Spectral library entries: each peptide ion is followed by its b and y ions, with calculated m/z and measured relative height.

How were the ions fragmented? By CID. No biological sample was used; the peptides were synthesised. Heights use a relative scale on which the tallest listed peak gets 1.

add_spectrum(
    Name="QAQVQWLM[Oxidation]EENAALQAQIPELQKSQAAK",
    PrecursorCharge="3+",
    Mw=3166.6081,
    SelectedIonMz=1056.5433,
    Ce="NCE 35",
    mz_values=np.array([328.16,417.25,427.23,437.26,501.78,504.28,550.31,555.29,606.85,632.37,670.88,706.40,741.37,760.43,770.43,826.97,854.45,862.49,873.52,898.01,955.03,1001.49,1002.56,1019.55,1084.07,1099.61,1130.53,1157.59,1212.69,1214.13,1259.57,1307.17,1332.68,1371.20,1373.62,1376.19,1411.79,1420.73,1444.65,1475.74,1484.76,1511.26,1515.69,1520.28,1539.85,1628.77,1756.83,1827.87,1955.93]),
    intensity_values=np.array([0.06,0.03,0.04,0.02,0.04,0.04,0.20,0.04,0.13,0.03,0.05,0.14,0.07,0.09,0.11,0.16,0.06,0.11,0.09,0.10,0.19,0.07,0.13,0.26,0.17,0.62,0.10,0.65,0.16,1.00,0.09,0.52,0.04,0.66,0.04,0.04,0.11,0.30,0.07,0.07,0.06,0.06,0.08,0.03,0.06,0.02,0.02,0.02,0.02]),
    annotation=["b(3)","y(4)","b(4)","y(8)²⁺","y(9)²⁺","y(5)","y(10)²⁺","b(5)","y(11)²⁺","y(6)","y(12)²⁺","y(13)²⁺","b(6)","y(7)","y(14)²⁺","y(15)²⁺","b(7)","y(16)²⁺","y(8)","y(17)²⁺","y(18)²⁺","b(8)","y(9)","y(19)²⁺","y(20)²⁺","y(10)","b(9)","y(21)²⁺","y(11)","y(22)²⁺","b(10)","y(23)²⁺","b(23)²⁺","y(24)²⁺","b(11)","b(24)²⁺","y(13)","y(25)²⁺","b(12)","b(26)²⁺","y(26)²⁺","b(27)²⁺","b(13)","y(27)²⁺","y(14)","b(14)","b(15)","b(16)","b(17)"]
)

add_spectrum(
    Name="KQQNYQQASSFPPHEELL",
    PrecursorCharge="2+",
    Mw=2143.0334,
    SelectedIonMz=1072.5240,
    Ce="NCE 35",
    mz_values=np.array([534.77,640.33,662.33,704.34,737.38,752.86,790.38,821.39,823.40,834.44,880.42,885.91,918.44,944.45,950.43,981.50,989.48,1006.98,1008.48,1076.51,1155.57,1163.54,1226.61,1310.61,1354.66,1407.67,1482.72,1641.78,1645.79,1759.83]),
    intensity_values=np.array([0.01,0.07,0.03,0.02,0.06,0.01,0.04,0.08,0.01,1.00,0.01,0.09,0.05,0.03,0.21,0.12,0.12,0.39,0.32,0.02,0.12,0.05,0.08,0.60,0.03,0.04,0.03,0.01,0.04,0.02]),
    annotation=["y(9)²⁺","y(5)","b(5)","b(12)²⁺","y(6)","b(13)²⁺","b(6)","b(14)²⁺","y(14)²⁺","y(7)","y(15)²⁺","b(15)²⁺","b(7)","y(16)²⁺","b(16)²⁺","y(8)","b(8)","b(17)²⁺","y(17)²⁺","b(9)","y(10)","b(10)","y(11)","b(11)","y(12)","b(12)","y(13)","b(14)","y(14)","y(15)"]
)

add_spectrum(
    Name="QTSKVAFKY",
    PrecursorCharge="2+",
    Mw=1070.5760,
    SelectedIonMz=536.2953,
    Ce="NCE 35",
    mz_values=np.array([182.08,310.18,445.76,472.27,528.28]),
    intensity_values=np.array([0.01,0.21,0.09,0.09,1.00]),
    annotation=["y(1)","y(2)","b(8)²⁺","y(8)²⁺","y(4)"]
)

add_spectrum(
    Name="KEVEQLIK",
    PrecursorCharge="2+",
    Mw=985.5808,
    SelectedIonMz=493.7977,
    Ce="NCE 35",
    mz_values=np.array([147.11,260.20,373.28,420.74,429.75,486.26,727.40,840.48,858.49]),
    intensity_values=np.array([0.05,1.00,0.01,0.02,0.17,0.07,0.96,0.10,0.15]),
    annotation=["y(1)","y(2)","y(3)","b(7)²⁺","y(7)²⁺","b(4)","b(6)","b(7)","y(7)"]
)

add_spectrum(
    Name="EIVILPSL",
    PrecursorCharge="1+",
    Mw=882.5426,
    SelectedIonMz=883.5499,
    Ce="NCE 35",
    mz_values=np.array([316.19,342.20,429.27,455.29,542.35,568.37,641.42,665.42,752.46]),
    intensity_values=np.array([0.13,0.11,0.15,0.52,0.08,1.00,0.03,0.04,0.09]),
    annotation=["y(3)","b(3)","y(4)","b(4)","y(5)","b(5)","y(6)","b(6)","b(7)"]
)

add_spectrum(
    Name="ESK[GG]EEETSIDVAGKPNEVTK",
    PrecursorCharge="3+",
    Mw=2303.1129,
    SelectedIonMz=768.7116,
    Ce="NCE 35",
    mz_values=np.array([248.16,295.66,347.23,408.23,423.68,436.75,459.22,472.26,521.80,579.31,588.26,631.77,635.85,679.37,681.31,687.37,716.83,717.30,729.89,794.41,815.46,858.94,872.48,914.93,923.46,943.52,979.45,1028.99,1042.59,1044.53,1079.51,1157.62]),
    intensity_values=np.array([0.02,0.02,0.02,0.02,0.12,0.03,0.03,0.09,0.29,0.10,0.01,0.01,0.04,0.20,0.05,0.25,0.01,0.01,0.56,0.55,0.03,1.00,0.18,0.10,0.57,0.11,0.01,0.02,0.03,0.03,0.04,0.04]),
    annotation=["y(2)","y(5)²⁺","y(3)","y(7)²⁺","b(6)²⁺","y(8)²⁺","b(3)","y(9)²⁺","y(10)²⁺","y(11)²⁺","b(4)","b(10)²⁺","y(12)²⁺","y(13)²⁺","b(11)²⁺","y(6)","b(12)²⁺","b(5)","y(14)²⁺","y(15)²⁺","y(7)","y(16)²⁺","y(8)","b(16)²⁺","y(17)²⁺","y(9)","b(17)²⁺","b(18)²⁺","y(10)","y(18)²⁺","b(19)²⁺","y(11)"]
)

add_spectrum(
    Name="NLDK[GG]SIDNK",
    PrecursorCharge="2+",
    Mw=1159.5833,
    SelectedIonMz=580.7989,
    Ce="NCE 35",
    mz_values=np.array([228.13,245.14,261.16,343.16,376.18,409.72,467.24,489.27,507.75,523.78,576.30,585.30,672.33,785.42,818.44,900.44,933.46,1014.49,1046.55]),
    intensity_values=np.array([0.18,0.02,0.87,0.21,0.48,0.05,0.15,0.23,0.01,1.00,0.06,0.03,0.11,0.34,0.49,0.80,0.62,0.14,0.02]),
    annotation=["b(2)","y(4)²⁺","y(2)","b(3)","y(3)","y(6)²⁺","y(7)²⁺","y(4)","b(8)²⁺","y(8)²⁺","y(5)","b(4)","b(5)","b(6)","y(6)","b(7)","y(7)","b(8)","y(8)"]
)

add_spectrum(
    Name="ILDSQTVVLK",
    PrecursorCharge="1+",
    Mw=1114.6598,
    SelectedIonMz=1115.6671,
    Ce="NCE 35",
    mz_values=np.array([342.20,359.27,429.23,458.33,557.29,559.38,658.34,687.44,757.41,774.47,856.48,889.50,969.56,1002.58]),
    intensity_values=np.array([0.07,0.05,0.08,0.17,0.14,0.26,0.16,0.06,0.41,1.00,0.62,0.25,0.28,0.09]),
    annotation=["b(3)","y(3)","b(4)","y(4)","b(5)","y(5)","b(6)","y(6)","b(7)","y(7)","b(8)","y(8)","b(9)","y(9)"]
)

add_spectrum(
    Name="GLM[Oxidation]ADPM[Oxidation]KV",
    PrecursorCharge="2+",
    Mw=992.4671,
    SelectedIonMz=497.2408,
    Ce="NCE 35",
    mz_values=np.array([171.11,246.18,318.15,389.19,393.22,412.19,438.70,468.73,490.27,504.21,605.30,676.33,748.30,823.37,876.40]),
    intensity_values=np.array([0.04,0.12,0.24,0.16,0.01,1.00,0.74,0.06,0.49,0.26,0.20,0.48,0.32,0.21,0.17]),
    annotation=["b(2)","y(2)","b(3)","b(4)","y(3)","y(7)²⁺","b(8)²⁺","y(8)²⁺","y(4)","b(5)","y(5)","y(6)","b(7)","y(7)","b(8)"]
)

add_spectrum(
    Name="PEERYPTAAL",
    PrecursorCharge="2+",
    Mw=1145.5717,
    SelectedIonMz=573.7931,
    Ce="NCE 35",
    mz_values=np.array([203.14,227.10,274.18,356.15,386.68,437.21,472.73,508.25,512.25,635.34,675.31,772.36,791.44,873.41,920.48,944.45,1015.48,1049.53]),
    intensity_values=np.array([0.04,0.05,0.01,0.04,0.01,0.20,0.53,1.00,0.05,0.03,0.14,0.02,0.03,0.07,0.10,0.17,0.09,0.03]),
    annotation=["y(2)","b(2)","y(3)","b(3)","b(6)²⁺","b(7)²⁺","b(8)²⁺","b(9)²⁺","b(4)","y(6)","b(5)","b(6)","y(7)","b(7)","y(8)","b(8)","b(9)","y(9)"]
)

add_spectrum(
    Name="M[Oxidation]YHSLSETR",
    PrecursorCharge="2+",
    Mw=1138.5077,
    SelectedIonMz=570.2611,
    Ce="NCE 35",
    mz_values=np.array([175.12,276.17,311.11,405.21,415.21,448.16,492.24,496.74,535.20,605.33,648.28,692.36,735.31,829.42,864.36,965.40,992.48]),
    intensity_values=np.array([0.02,0.67,0.08,0.05,1.00,0.21,0.27,0.04,0.09,0.27,0.09,0.90,0.02,0.50,0.35,0.02,0.02]),
    annotation=["y(1)","y(2)","b(2)","y(3)","y(7)²⁺","b(3)","y(4)","y(8)²⁺","b(4)","y(5)","b(5)","y(6)","b(6)","y(7)","b(7)","b(8)","y(8)"]
)